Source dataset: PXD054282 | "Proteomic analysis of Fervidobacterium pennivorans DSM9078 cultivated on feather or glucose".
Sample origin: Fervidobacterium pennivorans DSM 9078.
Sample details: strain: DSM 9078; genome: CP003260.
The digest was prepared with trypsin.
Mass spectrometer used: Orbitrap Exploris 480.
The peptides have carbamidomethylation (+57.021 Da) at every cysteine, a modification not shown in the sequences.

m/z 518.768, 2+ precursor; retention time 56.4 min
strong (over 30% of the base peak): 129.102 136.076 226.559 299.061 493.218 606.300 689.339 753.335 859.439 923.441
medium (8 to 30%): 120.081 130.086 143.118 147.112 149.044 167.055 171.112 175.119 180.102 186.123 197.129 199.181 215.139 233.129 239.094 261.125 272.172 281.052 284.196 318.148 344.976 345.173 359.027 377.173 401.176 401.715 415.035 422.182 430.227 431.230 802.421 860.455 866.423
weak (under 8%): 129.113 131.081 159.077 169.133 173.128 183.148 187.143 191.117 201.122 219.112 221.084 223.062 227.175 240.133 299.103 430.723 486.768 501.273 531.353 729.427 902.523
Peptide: IGLM[Oxidation]IACSR 0.99
Modified residues: oxidation on M4
Molecular formula: C42H77N13O13S2
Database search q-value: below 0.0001
Protein: Phosphoglycerate dehydrogenase-like oxidoreductase (Ferpe_0341, H9UAD9)
Protein positions: 105-113
Protein's organism: Fervidobacterium pennivorans
Neutral mass: 1035.521 Da
Explained peaks:
175.119: y1
422.182: y3
493.218: y4
606.300: y5
753.335: y6
377.173: y6++
866.423: y7
923.441: y8
171.112: b2
284.196: b3
431.230: b4
689.339: y6-CH4SO
345.173: y6-CH4SO++
802.421: y7-CH4SO
859.439: y8-CH4SO
143.118: a2
486.768: parent-CH4SO++
318.148: GLM[Oxidation] internal
129.113: imm. R